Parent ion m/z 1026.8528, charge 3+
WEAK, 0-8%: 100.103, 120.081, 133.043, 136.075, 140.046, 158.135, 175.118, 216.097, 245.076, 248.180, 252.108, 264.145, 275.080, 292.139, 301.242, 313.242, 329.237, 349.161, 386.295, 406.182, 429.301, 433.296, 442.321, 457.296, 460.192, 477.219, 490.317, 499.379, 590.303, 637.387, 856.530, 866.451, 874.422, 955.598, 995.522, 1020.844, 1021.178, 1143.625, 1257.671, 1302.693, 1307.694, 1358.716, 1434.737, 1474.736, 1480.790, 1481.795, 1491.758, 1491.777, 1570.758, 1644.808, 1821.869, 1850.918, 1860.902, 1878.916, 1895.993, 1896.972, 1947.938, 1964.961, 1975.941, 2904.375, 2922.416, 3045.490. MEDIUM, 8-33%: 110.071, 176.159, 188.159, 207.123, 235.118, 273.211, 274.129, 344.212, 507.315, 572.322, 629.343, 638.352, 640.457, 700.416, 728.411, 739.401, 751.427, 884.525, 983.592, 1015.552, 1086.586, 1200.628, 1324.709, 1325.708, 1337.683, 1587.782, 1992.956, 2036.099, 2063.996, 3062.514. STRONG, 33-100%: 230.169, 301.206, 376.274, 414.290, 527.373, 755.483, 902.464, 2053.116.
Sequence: (tmt)-ALLIDEVC(cam)NTNDGPHNALYTMMK(tmt)
Certainty: 0.99
Modifications: a TMT 6/10/11-plex tag on the N-terminus, carbamidomethylation on C8 and a TMT 6/10/11-plex tag on K23 | Precursor mass error: -0.8 ppm | Explained intensity: 63% | Bonds covered: 21 of 22 | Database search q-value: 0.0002 | Observed mass: 3077.537 Da
Peak annotations:
376.27	y1 +K(tmt)
507.32	y2 +M
638.35	y3 +M
739.40	y4 +T
902.46	y5 +Y
1015.55	y6 +L
1086.59	y7 +A
1200.63	y8 +N
1337.68	y9 +H
1434.74	y10 +P
1491.76	y11 +G
1821.87	y14 +TND
301.21	b1 +(tmt)-A
414.29	b2 +L
527.37	b3 +L
640.46	b4 +I
755.48	b5 +D
884.53	b6 +E
983.59	b7 +V
1143.63	b8 +C(cam)
1257.67	b9 +N
1358.72	b10 +T
1587.78	b12 +ND
1644.81	b13 +G
1878.92	b15 +PH
1992.96	b16 +N
2064.00	b17 +A
1474.74	y11-NH3
1570.76	b12-NH3
1860.90	b15-H2O
1975.94	b16-NH3
273.21	a1
386.30	a2
499.38	a3
856.53	a6
955.60	a7
1850.92	a15
1964.96	a16
1020.84	prec-H2O+++
1021.18	prec-NH3+++
207.12	internal PH-CO
216.10	internal NT
235.12	internal PH
245.08	internal DE
252.11	internal HN
275.08	internal C(cam)N
292.14	internal GPH
349.16	internal PHN
406.18	internal GPHN
110.07	immonium H
133.04	immonium C(cam)
136.08	immonium Y
230.17	intact tag

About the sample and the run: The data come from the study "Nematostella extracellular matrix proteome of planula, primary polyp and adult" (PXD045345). Source organism: Nematostella vectensis. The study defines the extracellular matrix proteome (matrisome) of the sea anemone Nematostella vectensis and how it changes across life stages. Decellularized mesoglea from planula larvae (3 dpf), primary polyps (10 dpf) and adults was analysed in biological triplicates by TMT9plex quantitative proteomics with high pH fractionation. Recorded for this sample: material: decellularized mesoglea (extracellular matrix). The digest was prepared with trypsin. Which instrument? Q Exactive.